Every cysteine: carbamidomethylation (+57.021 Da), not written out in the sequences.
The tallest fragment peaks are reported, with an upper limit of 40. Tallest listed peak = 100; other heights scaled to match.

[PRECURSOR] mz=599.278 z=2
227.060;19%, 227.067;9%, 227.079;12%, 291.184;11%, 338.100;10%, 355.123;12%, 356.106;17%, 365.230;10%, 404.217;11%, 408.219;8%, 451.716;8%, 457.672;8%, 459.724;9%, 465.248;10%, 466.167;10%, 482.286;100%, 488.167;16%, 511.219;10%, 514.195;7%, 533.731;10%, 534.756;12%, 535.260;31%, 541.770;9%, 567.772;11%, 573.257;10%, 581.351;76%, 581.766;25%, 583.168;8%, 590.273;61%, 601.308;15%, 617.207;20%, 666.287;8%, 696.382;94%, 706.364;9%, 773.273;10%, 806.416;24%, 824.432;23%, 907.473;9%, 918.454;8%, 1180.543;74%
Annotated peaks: 227.067 -> b2-18, 291.184 -> y5^2+, 356.106 -> b3-18, 404.217 -> y7-17^2+, 465.248 -> y4-17, 482.286 -> y4, 488.167 -> int DEQD, 534.756 -> y9^2+, 581.351 -> y5, 590.273 -> precursor-18^2+, 617.207 -> b5, 696.382 -> y6, 806.416 -> y7-18, 824.432 -> y7
Match: EDEQDVGHIR, very high, 99%
Modifications: none | Chemical formula: C48H76N16O20 | Monoisotopic mass: 1196.5422 Da | Share of listed intensity explained: 57% | Bond coverage: 5 of 9 | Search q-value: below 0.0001 | Source protein: Coenzyme A biosynthesis bifunctional protein CoaBC (coaBC, Q576Q2) | Location: 69-78 | Observed mass: 1196.541 Da | Residues whose order the peaks leave open: D2-E3, G7-R10

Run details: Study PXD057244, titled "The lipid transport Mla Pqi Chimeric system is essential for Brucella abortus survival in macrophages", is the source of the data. In terms of species, the sample is from Brucella abortus. enzyme=trypsin. The peptides were measured on timsTOF Pro.